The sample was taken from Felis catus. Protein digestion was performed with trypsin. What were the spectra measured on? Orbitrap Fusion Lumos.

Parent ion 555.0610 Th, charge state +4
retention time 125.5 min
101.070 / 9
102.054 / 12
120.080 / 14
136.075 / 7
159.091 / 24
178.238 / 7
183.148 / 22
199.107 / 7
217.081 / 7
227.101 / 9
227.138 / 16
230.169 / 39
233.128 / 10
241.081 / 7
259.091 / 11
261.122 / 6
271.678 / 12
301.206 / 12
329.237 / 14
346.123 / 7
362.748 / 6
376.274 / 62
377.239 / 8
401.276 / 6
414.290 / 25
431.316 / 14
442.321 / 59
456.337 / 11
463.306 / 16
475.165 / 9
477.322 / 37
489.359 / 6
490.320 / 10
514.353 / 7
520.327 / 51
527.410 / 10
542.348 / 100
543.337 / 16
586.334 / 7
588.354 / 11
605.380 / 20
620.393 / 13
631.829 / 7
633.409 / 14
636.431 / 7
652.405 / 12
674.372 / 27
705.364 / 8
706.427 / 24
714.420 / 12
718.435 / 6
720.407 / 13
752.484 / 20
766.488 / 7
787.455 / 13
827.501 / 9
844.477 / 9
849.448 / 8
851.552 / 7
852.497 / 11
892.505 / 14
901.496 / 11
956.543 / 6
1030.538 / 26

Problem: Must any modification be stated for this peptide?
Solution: Yes. Present: a TMT 6/10/11-plex tag on the N-terminus and a TMT 6/10/11-plex tag on K15.

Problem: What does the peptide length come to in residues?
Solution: The peptide is 15 residues long.

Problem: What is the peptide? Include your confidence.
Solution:
1. [TMT6plex]-ALQPIVSEEEWTQTK[TMT6plex], 99%

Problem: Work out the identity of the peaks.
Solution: 101.070: imm Q, 102.054: imm E, 159.091: imm W, 230.169: whole tag, 301.206: b1+, 346.123: int SEE, 376.274: y1+, 414.290: b2+, 475.165: int SEEE, 477.322: y2+, 514.353: a3+, 542.348: b3+, 588.354: y3-NH3+, 605.380: y3+, 706.427: y4+, 752.484: b5+, 851.552: b6+, 892.505: y5+
Likely interfering peptide: [TMT6plex]-AIEMLGGELGSK[TMT6plex], charge 3, m/z 554.99; its peaks: 463.306: y2+, 520.327: y3+, 633.409: y4+, 674.372: b4+, 787.455: b5+, 844.477: b6+, 901.496: b7+, 1030.538: b8+